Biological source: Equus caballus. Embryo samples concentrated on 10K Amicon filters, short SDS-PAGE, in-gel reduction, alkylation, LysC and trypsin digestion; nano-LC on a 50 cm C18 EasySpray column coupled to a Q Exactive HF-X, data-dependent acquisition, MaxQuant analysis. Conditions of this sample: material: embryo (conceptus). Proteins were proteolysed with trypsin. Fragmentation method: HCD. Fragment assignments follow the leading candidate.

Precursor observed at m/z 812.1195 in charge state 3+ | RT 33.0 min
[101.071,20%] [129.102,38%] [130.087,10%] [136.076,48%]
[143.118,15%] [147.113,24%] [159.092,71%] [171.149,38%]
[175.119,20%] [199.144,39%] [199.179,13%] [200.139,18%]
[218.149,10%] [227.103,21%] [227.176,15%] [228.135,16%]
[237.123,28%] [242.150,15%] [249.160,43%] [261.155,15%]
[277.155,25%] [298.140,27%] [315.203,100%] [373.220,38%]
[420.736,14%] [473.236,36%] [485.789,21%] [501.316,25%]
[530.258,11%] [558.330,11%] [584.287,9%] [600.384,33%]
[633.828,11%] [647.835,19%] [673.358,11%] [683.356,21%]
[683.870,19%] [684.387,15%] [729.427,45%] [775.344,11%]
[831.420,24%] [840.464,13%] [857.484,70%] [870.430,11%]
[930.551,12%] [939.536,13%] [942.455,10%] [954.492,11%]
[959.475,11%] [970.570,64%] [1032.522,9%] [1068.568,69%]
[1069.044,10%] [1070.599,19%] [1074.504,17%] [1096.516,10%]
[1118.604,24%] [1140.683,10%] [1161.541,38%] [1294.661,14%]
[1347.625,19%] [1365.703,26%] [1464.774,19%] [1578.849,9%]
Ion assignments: y_1 +R 175.119; y_3 +PT 373.220; y_4 +K 501.316; y_5 +V 600.384; y_6 +E 729.427; y_7 +Q 857.484; y_8 +L 970.570; y_8(2+) 485.789; y_10 +AV 1140.683; y_19(2+) 1118.604; b_2 +VV 199.144; b_8 939.536; b_9 +E 1068.568; b_11 +PE 1294.661; b_11(2+) 647.835; b_12 +A 1365.703; b_12(2+) 683.356; b_13 +V 1464.774; y_7-NH3 840.464; y_7-NH3(2+) 420.736; a_2 171.149; VQ-CO internal 200.139; EP internal 227.103; VQ internal 228.135; LQ internal 242.150; PEA internal 298.140; imm Q 101.071
Assignment: VVVQVREEEPEAVLQEVKPTR
Match confidence: 90%
Alternative assignments: nothing close
PTMs: none; Formula: C106H180N30O35; Monoisotopic mass: 2433.3227 Da; Precursor error: +5.7 ppm; Matched intensity: 48%; Bonds covered: 12 of 20; Protein match: Fatty acid synthase (FASN, F7DDN1); Location: 1934-1954; Precursor neutral mass: 2433.337 Da
Another precursor seems to contribute: LYWSDQGTDSGVPAK/2 at m/z 812.38, with y_1 147.113; y_2 218.149; b_2 277.155; y_3 315.203; y_9 831.420; y_10 959.475; y_11 1074.504; y_12 1161.541; y_13 1347.625